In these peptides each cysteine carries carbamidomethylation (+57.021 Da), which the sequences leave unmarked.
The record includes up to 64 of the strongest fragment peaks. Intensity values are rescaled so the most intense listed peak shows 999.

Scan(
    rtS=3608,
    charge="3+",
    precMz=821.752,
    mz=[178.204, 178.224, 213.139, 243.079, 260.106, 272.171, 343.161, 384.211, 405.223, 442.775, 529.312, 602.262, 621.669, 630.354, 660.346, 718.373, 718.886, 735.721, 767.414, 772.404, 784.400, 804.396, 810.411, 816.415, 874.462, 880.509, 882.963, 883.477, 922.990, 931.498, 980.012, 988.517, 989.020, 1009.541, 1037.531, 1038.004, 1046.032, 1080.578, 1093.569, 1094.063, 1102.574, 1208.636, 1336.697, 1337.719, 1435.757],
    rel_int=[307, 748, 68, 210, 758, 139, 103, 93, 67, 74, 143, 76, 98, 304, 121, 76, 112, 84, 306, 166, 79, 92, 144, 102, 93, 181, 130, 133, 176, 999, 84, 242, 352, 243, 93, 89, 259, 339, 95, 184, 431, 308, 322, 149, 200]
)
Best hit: MQLDNPSK[GG]VQQAELHTGSLPR, confident, 99%
Modified residues: a diglycine remnant of ubiquitin on K8 | Molecular formula: C103H171N33O35S | Calculated mass: 2462.2336 Da | Matched intensity: 72% | Backbone bonds with an ion: 15 of 20 | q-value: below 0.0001 | Protein's organism: Homo sapiens | Measured neutral mass: 2462.234 Da
Ions assigned: 272.171 = y2 | 529.312 = y5 | 630.354 = y6 | 767.414 = y7 | 384.211 = y7++ | 880.509 = y8 | 1009.541 = y9 | 1080.578 = y10 | 1208.636 = y11 | 1336.697 = y12 | 1435.757 = y13 | 882.963 = y15++ | 931.498 = y16++ | 988.517 = y17++ | 1046.032 = y18++ | 1102.574 = y19++ | 260.106 = b2 | 602.262 = b5 | 660.346 = y12-NH3++ | 874.462 = y15-NH3++ | 922.990 = y16-NH3++ | 980.012 = y17-NH3++ | 1093.569 = y19-H2O++ | 1094.063 = y19-NH3++ | 243.079 = b2-NH3 | 343.161 = int(LDN) | 989.020 = y17++ iso1

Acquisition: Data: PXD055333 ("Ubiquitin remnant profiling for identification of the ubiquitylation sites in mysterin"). The sample comes from Homo sapiens. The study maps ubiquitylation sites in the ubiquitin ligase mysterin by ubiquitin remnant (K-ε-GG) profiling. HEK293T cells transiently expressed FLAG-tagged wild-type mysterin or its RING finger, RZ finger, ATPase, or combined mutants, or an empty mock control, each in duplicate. For digestion, trypsin was used. Fragmentation by HCD; spectra measured on Orbitrap Fusion Lumos.